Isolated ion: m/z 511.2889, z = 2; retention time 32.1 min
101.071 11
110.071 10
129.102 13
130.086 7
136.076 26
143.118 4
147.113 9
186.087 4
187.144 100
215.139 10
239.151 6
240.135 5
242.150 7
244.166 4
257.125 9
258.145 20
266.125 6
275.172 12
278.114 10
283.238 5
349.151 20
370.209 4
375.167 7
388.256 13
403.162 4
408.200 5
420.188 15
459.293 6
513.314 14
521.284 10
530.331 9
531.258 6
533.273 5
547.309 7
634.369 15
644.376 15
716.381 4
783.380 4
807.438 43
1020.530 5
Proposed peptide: TIYNAAIQK
Posterior probability: 99%
Elemental formula: C46H76N12O14 | Theoretical neutral mass: 1020.5604 Da | Explained intensity: 75% | Protein match: Protein arginine N-methyltransferase 9 (PRMT9, Q6P2P2) | Precursor neutral mass: 1020.563 Da
Interpreted peaks: 101.07 = immonium Q | 129.10 = y1-H2O | 130.09 = y1-NH3 | 136.08 = immonium Y | 147.11 = y1 | 186.09 = NA internal | 187.14 = a2 | 215.14 = b2 | 242.15 = IQ internal | 257.13 = NAA internal | 258.15 = y2-NH3 | 275.17 = y2 | 278.11 = YN internal | 349.15 = YNA internal | 370.21 = NAAI internal | 388.26 = y3 | 420.19 = YNAA internal | 459.29 = y4 | 530.33 = y5 | 644.38 = y6 | 807.44 = y7

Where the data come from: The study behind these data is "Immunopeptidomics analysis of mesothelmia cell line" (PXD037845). Sample source (organism): Homo sapiens. Digestion enzyme: none used. Instrument of acquisition: Orbitrap Fusion.